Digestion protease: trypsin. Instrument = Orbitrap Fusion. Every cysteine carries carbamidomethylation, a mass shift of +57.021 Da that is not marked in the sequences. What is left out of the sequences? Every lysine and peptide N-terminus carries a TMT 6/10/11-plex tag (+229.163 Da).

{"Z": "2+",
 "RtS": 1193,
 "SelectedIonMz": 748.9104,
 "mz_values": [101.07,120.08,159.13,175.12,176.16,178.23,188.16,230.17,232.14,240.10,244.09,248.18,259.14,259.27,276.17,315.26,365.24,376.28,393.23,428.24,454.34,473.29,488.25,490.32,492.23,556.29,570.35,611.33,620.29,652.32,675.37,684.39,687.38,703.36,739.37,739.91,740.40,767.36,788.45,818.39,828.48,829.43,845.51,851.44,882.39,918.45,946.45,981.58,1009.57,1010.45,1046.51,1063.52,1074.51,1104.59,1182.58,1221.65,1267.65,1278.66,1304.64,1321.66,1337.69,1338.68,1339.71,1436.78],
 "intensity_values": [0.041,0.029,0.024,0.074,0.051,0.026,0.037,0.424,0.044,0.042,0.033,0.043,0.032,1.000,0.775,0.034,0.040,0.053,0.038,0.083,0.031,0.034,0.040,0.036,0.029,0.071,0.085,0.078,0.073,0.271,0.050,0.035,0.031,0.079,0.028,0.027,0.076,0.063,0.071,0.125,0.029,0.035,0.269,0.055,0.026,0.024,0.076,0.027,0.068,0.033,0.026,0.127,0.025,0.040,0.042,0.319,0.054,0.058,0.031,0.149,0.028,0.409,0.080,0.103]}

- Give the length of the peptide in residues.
  The peptide is 9 residues long.

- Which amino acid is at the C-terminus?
  Arginine, written R.

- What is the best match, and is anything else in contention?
  YGSDKPDTR (prob. 0.99)

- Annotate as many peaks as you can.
  m/z 175.12: y_1
m/z 230.17: cleaved tag
m/z 259.14: y_2-NH3
m/z 276.17: y_2
m/z 365.24: a_1
m/z 393.23: b_1
m/z 488.25: y_4
m/z 570.35: internal DKP
m/z 611.33: b_7++
m/z 652.32: b_4
m/z 739.91: p-H2O++
m/z 740.40: p-NH3++
m/z 828.48: y_5-NH3
m/z 845.51: y_5
m/z 981.58: a_5
m/z 1009.57: b_5
m/z 1104.59: y_8
m/z 1221.65: b_7

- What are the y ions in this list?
  y1, y2, y4, y5 and y8.

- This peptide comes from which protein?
  Aspartate--tRNA(Asp/Asn) ligase (aspS, O32038), residues 286 to 294.